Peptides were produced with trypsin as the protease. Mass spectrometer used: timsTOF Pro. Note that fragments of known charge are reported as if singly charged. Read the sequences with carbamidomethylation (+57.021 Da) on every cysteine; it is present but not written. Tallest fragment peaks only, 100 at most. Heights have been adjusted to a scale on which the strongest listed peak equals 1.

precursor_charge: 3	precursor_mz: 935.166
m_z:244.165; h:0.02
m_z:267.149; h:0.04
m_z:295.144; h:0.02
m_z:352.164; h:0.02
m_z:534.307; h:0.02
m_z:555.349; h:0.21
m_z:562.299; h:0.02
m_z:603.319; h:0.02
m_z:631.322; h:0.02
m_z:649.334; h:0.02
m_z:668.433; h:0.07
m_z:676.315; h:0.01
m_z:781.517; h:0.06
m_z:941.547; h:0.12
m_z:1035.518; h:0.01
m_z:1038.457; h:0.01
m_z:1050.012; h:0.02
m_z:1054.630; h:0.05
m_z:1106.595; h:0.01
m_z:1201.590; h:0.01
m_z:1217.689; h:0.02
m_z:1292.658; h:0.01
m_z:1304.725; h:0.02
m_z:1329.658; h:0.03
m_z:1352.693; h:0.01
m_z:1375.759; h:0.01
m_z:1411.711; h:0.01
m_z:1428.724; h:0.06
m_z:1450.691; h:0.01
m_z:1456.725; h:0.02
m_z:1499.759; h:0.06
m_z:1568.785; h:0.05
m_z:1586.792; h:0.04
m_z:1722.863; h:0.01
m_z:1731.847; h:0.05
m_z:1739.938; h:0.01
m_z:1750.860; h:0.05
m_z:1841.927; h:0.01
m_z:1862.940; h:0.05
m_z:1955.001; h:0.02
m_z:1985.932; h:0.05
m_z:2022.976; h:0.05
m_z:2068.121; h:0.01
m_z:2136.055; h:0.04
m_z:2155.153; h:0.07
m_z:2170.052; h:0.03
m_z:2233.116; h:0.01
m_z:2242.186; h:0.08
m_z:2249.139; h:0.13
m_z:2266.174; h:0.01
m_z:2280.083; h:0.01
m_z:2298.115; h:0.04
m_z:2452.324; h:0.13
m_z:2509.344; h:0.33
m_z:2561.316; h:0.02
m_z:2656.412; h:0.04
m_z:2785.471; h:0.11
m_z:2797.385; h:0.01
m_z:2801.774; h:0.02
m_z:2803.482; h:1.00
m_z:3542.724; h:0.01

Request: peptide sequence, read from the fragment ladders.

Taking the precursor at m/z 935.166 with its charge of 3+, we get a neutral mass of 2802.476 Da.

The y series is read from the C-terminus and starts from water plus a proton (19.018):
y2 244.165: +225.147 = a gap that fits K + P (order open)
y? 555.349: +311.184 = unidentified residues
y? 668.433: +113.084 = L/I
y? 781.517: +113.084 = L/I
y? 941.547: +160.030 = C(+57.02)
y? 1054.630: +113.083 = L/I
y? 1217.689: +163.059 = Y
y? 1304.725: +87.036 = S
y? 1375.759: +71.034 = A
y? 1739.938: +364.179 = unidentified residues
y? 2068.121: +328.183 = unidentified residues
y? 2155.153: +87.032 = S
y? 2242.186: +87.033 = S
y? 2452.324: +210.138 = a gap that fits L/I + P (order open)
y? 2509.344: +57.020 = G
y? 2656.412: +147.068 = F
Step from the last y ion to MH+: 147.07 = F

For the b series, read from the N-terminus and start from a proton (1.007):
b2 295.144: +294.137 = perhaps F + F
b3 352.164: +57.020 = G
b5 562.299: +210.135 = a gap that fits L/I + P (order open)
b6 649.334: +87.035 = S
b? 1201.590: +552.256 = unidentified residues
b? 1329.658: +128.068 = Q
b? 1428.724: +99.066 = V
b? 1499.759: +71.035 = A
b? 1586.792: +87.033 = S
b? 1862.940: +276.148 = a gap that fits L/I + Y (order open)
b? 2022.976: +160.036 = C(+57.02)
b? 2136.055: +113.079 = L/I
b? 2249.139: +113.084 = L/I

From b 1201.590, y 1739.938 and the neutral mass: 137.04 = H

Sequence with mass gaps: FFG<gap 210.135>SS<gap 328.183>HQVASYLCLL<gap 311.184><gap 225.147>. L stands for leucine or isoleucine, which have the same mass.

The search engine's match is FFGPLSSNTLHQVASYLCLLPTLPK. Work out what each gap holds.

The gap of 210.135 is PL, calculated 210.137.
The gap of 328.183 is NTL, calculated 328.175.
The gap of 311.184 is PTL, calculated 311.185.
The gap of 225.147 is PK, calculated 225.148.
Peptide mass: 2802.478 Da (calculated).

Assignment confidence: 99%
Fragment assignments:
m/z 244.17: y2
m/z 555.35: y5
m/z 668.43: y6
m/z 781.52: y7
m/z 941.55: y8
m/z 1054.63: y9
m/z 1217.69: y10
m/z 1304.73: y11
m/z 1375.76: y12
m/z 1739.94: y15
m/z 2068.12: y18
m/z 2155.15: y19
m/z 2242.19: y20
m/z 2452.32: y22
m/z 2509.34: y23
m/z 2656.41: y24
m/z 295.14: b2
m/z 352.16: b3
m/z 562.30: b5
m/z 649.33: b6
m/z 1201.59: b11
m/z 1329.66: b12
m/z 1428.72: b13
m/z 1499.76: b14
m/z 1586.79: b15
m/z 1862.94: b17
m/z 2022.98: b18
m/z 2136.06: b19
m/z 2249.14: b20
m/z 631.32: b6-H2O
m/z 1568.79: b15-H2O
m/z 1731.85: b16-H2O
m/z 267.15: a2
m/z 534.31: a5
m/z 2803.48: precursor